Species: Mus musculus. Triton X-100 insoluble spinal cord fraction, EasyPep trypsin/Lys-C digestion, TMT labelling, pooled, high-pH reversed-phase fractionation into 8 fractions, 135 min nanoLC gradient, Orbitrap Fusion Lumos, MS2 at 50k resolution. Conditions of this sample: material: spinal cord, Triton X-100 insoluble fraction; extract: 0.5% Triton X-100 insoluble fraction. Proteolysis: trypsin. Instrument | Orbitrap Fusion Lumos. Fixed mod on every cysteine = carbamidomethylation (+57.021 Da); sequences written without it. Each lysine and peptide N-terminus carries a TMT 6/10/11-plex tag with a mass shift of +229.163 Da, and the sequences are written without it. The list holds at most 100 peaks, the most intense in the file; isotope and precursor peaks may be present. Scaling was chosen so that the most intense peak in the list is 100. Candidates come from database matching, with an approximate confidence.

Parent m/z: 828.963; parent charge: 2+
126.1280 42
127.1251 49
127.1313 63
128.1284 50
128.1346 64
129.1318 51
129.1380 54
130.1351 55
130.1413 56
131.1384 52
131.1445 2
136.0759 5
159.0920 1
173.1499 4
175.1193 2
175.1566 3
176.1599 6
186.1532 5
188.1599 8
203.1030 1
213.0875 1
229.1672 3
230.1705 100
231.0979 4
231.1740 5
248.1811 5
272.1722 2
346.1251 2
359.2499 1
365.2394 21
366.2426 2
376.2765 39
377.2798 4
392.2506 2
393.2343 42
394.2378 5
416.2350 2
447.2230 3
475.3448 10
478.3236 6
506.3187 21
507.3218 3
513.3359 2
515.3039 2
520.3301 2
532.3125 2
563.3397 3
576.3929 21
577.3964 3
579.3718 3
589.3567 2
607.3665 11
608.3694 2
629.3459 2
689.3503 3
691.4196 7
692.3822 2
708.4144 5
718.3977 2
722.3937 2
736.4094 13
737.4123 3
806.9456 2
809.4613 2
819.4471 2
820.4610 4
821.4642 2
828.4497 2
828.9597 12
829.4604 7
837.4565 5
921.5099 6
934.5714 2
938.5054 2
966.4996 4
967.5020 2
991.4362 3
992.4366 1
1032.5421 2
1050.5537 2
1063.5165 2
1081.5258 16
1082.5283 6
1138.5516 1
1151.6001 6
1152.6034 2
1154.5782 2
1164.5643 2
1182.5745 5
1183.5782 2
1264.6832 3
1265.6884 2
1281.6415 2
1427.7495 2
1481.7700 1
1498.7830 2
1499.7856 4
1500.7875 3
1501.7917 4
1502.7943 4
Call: YLTETEDTVK - 99%
Chemical formula: C68[13C]8H123N13[15N]2O25
Explained intensity: 91%
Backbone bonds with an ion: 9 of 9
Protein: Dedicator of cytokinesis protein 10 (Dock10, Q8BZN6)
Protein positions: 340-349
Protein's organism: Mus musculus
Order taken from the database: none
Peaks accounted for: 126.13 -> reporter, 127.13 -> reporter, 127.13 -> reporter, 128.13 -> reporter, 128.13 -> reporter, 129.13 -> reporter, 129.14 -> reporter, 130.14 -> reporter, 130.14 -> reporter, 131.14 -> reporter, 131.14 -> reporter, 136.08 -> immonium Y, 203.10 -> internal TE-28, 213.09 -> internal TE-18, 230.17 -> tag ion, 231.10 -> internal TE, 231.17 -> tag ion+i, 346.13 -> internal TED, 359.25 -> y1-17, 365.24 -> a1, 366.24 -> a1+i, 376.28 -> y1, 377.28 -> y1+i, 393.23 -> b1, 394.24 -> b1+i, 475.34 -> y2, 478.32 -> a2, 506.32 -> b2, 507.32 -> b2+i, 576.39 -> y3, 577.40 -> y3+i, 579.37 -> a3, 589.36 -> b3-18, 607.37 -> b3, 608.37 -> b3+i, 691.42 -> y4, 708.41 -> a4, 718.40 -> b4-18, 736.41 -> b4, 737.41 -> b4+i, 809.46 -> a5, 819.45 -> b5-18, 820.46 -> y5, 821.46 -> y5+i, 828.96 -> precursor^2, 829.46 -> precursor^2+i, 837.46 -> b5, 921.51 -> y6, 938.51 -> a6, 966.50 -> b6, 967.50 -> b6+i, 1032.54 -> y7-18, 1050.55 -> y7, 1063.52 -> b7-18, 1081.53 -> b7, 1082.53 -> b7+i, 1151.60 -> y8, 1152.60 -> y8+i, 1154.58 -> a8, 1164.56 -> b8-18, 1182.57 -> b8, 1183.58 -> b8+i, 1264.68 -> y9, 1265.69 -> y9+i, 1281.64 -> b9